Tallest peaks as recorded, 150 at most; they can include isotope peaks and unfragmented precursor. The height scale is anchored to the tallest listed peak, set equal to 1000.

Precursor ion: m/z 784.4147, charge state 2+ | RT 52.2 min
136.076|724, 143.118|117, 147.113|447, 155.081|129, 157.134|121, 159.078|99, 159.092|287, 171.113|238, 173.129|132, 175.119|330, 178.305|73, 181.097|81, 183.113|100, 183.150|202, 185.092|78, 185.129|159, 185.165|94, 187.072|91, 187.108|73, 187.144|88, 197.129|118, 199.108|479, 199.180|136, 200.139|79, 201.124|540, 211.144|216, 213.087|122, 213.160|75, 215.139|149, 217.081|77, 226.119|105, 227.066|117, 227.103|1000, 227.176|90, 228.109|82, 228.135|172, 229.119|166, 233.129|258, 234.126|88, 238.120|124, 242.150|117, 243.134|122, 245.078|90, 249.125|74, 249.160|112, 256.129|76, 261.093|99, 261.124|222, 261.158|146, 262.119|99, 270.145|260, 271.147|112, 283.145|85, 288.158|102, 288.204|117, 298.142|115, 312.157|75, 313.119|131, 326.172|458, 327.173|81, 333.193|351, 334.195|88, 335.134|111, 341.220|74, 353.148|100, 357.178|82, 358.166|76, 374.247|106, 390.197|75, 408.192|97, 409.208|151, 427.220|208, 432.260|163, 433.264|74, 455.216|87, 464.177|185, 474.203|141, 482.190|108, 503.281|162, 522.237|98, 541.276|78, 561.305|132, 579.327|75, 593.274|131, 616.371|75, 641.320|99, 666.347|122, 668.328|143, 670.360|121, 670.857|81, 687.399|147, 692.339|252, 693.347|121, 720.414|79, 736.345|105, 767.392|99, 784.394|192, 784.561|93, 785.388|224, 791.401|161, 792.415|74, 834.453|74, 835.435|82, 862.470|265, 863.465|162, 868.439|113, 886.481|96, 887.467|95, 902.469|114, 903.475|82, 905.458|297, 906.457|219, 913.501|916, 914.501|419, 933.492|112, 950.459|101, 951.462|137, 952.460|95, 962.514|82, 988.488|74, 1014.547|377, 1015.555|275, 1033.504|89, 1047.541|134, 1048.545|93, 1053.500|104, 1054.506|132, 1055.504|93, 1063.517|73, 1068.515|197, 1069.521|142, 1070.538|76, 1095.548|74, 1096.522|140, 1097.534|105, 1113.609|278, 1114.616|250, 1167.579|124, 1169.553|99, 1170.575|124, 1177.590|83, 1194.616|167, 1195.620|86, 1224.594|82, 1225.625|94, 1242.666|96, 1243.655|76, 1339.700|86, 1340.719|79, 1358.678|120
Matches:
#1 N[Deamidated]LPEVTPEALEQVK | 0.98
Chemical formula: C69H114N16O25
Explained intensity: 26%
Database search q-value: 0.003
Order taken from the database: N1-L2, P7-E8, Q12-V13
Interpreted peaks: y1 147.113, a2 201.124, b2 229.119, PEA internal 298.142, b3 326.172, b3 isotope 327.173, EQV internal 357.178, y3 374.247, a4 427.220, b4 455.216, y4 503.281, y5 616.371, PEALEQ internal 668.328, y12++ 670.360, y12++ isotope 670.857, y6 687.399, y8 913.501, y8 isotope 914.501, y9 1014.547, y9 isotope 1015.555, b10-H2O 1047.541, b10-H2O isotope 1048.545, y10 1113.609, y10 isotope 1114.616, y11-NH3 1225.625, y11 1242.666, y12 1339.700

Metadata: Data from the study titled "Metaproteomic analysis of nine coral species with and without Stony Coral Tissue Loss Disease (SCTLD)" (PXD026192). Recorded for this sample: organism: Pseudodiploria clivosa; material: coral nubbin (tissue with skeleton). The protease used was trypsin. Source instrument: Orbitrap Fusion Lumos.